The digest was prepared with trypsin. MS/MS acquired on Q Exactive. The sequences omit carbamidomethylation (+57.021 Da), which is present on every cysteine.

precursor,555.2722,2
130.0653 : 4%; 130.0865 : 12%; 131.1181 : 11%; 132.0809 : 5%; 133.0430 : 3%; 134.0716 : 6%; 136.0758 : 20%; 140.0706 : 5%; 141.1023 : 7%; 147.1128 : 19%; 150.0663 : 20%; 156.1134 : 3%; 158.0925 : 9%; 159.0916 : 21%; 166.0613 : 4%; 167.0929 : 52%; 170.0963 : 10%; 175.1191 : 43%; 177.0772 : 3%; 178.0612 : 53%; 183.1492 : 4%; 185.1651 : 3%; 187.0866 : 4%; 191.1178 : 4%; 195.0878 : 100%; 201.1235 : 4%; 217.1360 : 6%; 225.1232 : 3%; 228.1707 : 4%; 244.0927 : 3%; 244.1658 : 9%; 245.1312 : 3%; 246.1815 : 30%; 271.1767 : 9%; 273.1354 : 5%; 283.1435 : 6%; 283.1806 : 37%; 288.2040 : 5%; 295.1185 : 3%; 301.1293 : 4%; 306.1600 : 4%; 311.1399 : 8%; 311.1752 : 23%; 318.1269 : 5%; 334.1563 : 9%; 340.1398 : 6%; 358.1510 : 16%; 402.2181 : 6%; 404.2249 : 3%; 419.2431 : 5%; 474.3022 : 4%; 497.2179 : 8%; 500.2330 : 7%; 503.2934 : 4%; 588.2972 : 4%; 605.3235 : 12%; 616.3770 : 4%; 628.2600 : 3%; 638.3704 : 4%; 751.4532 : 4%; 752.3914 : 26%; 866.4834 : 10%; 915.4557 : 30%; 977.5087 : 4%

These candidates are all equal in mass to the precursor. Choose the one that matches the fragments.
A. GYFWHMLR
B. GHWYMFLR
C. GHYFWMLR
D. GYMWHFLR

GHYFWMLR, labeled C.

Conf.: 99%
Peak assignments: immonium Y (136.0758) | y1-NH3 (158.0925) | immonium W (159.0916) | a2 (167.0929) | y1 (175.1191) | b2-H2O (177.0772) | b2 (195.0878) | internal-ML-CO (217.1360) | internal-ML (245.1312) | y2-NH3 (271.1767) | internal-HY-CO (273.1354) | internal-YF-CO (283.1435) | y2 (288.2040) | internal-HY (301.1293) | internal-FW-CO (306.1600) | internal-YF (311.1399) | internal-WM (318.1269) | internal-FW (334.1563) | b3-H2O (340.1398) | b3 (358.1510) | y3-NH3 (402.2181) | y3 (419.2431) | internal-YFW (497.2179) | y4-NH3 (588.2972) | y4 (605.3235) | internal-YFWM (628.2600) | y5 (752.3914) | y6 (915.4557)